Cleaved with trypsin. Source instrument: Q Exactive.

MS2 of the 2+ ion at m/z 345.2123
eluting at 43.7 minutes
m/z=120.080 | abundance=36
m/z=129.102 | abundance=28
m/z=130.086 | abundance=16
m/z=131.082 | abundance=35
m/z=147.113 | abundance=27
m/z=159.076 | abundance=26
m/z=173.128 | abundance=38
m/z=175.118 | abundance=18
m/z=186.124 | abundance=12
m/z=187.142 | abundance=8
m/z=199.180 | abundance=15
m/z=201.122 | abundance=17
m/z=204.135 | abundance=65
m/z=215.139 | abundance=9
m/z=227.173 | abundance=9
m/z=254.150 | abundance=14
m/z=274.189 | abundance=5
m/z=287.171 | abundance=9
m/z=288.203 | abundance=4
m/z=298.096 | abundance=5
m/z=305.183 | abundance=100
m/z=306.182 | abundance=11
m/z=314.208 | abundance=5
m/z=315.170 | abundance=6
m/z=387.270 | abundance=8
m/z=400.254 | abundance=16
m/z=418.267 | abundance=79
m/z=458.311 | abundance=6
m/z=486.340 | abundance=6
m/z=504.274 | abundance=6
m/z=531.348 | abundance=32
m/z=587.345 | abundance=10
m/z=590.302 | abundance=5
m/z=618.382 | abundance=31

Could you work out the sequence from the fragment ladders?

At charge 2+, a precursor m/z of 345.2123 gives a neutral mass of 688.410 Da.

y ions read from the C-terminal end; the starting point is water plus a proton (19.018):
y1 147.113: +128.095 = K
y2 204.135: +57.022 = G
y3 305.183: +101.048 = T
y4 418.267: +113.084 = L/I
y5 531.348: +113.081 = L/I
y6 618.382: +87.034 = S
Between the last y ion and the whole peptide (MH+): 71.04 = A

We match the spectrum to ASILTGK, calculated mass 688.412 Da. The mass differences alone cannot distinguish L from I.

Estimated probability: 98%
Marked peaks: {"y1-H2O": 129.102, "y1-NH3": 130.086, "a2": 131.082, "y1": 147.113, "b2": 159.076, "y2-H2O": 186.124, "int. LT-CO": 187.142, "int. IL-CO": 199.180, "y4-NH3++": 201.122, "y2": 204.135, "int. LT": 215.139, "int. IL": 227.173, "b3-H2O": 254.150, "y3-H2O": 287.171, "y3": 305.183, "int. SIL": 314.208, "y4-H2O": 400.254, "y4": 418.267, "y5": 531.348, "y6": 618.382}